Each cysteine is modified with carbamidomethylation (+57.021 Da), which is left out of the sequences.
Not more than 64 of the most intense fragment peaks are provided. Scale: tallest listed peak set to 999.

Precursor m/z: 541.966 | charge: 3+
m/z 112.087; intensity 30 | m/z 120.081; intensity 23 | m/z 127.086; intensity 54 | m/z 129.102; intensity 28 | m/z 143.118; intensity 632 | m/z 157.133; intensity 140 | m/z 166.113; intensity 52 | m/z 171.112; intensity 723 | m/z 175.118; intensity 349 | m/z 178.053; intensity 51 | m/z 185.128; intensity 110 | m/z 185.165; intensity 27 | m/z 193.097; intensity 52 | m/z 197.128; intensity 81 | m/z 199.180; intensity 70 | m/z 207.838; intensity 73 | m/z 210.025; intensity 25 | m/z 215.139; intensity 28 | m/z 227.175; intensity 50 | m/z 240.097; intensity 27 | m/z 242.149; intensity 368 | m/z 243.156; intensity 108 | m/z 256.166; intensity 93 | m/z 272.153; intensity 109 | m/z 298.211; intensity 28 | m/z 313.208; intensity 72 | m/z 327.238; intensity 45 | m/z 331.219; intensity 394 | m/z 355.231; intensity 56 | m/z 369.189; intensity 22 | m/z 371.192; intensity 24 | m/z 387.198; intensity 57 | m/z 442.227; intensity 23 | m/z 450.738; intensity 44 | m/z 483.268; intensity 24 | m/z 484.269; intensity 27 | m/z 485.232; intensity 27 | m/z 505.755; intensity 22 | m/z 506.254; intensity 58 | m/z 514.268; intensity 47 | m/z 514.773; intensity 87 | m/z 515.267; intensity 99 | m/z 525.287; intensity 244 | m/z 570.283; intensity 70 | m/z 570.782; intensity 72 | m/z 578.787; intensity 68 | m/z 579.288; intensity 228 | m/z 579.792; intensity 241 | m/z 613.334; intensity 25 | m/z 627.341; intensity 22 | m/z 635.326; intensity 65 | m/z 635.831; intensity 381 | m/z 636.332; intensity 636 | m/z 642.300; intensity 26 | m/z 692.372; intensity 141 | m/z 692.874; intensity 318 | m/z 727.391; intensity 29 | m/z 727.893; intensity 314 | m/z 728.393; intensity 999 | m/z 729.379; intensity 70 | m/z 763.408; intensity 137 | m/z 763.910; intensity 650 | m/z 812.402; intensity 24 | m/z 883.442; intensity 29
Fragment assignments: 112.087 [Imm-R-NH3], 143.118 [a2], 166.113 [y2(2+)], 171.112 [b2], 175.118 [y1], 242.149 [b3], 256.166 [int AAL], 272.153 [y4(2+)], 298.211 [int ALL], 313.208 [y2-H2O], 327.238 [a4], 331.219 [y2], 355.231 [b4], 369.189 [int PDR], 371.192 [int LEQ], 442.227 [int LEQA], 505.755 [y9-NH3(2+)], 514.268 [y9(2+)], 525.287 [y4-H2O], 578.787 [y10(2+)], 635.326 [y11(2+)], 727.391 [y13(2+)]
Putative IDs:
* VAALLEQAGIDPDRR	0.99
Modified residues: none
Molecular formula: C69H118N22O23
Calculated mass: 1622.8740 Da
Source protein: Integration host factor (RAM_43155, A0A9R0UDS7)
Protein positions: 58-72
Observed mass: 1622.876 Da
Order taken from the database: V1-A2, Q7-D11, P12-D13

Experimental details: Sampled organism(s): Amycolatopsis mediterranei S699. The sample: material: cells. Protease used: trypsin. Instrument used: Q Exactive.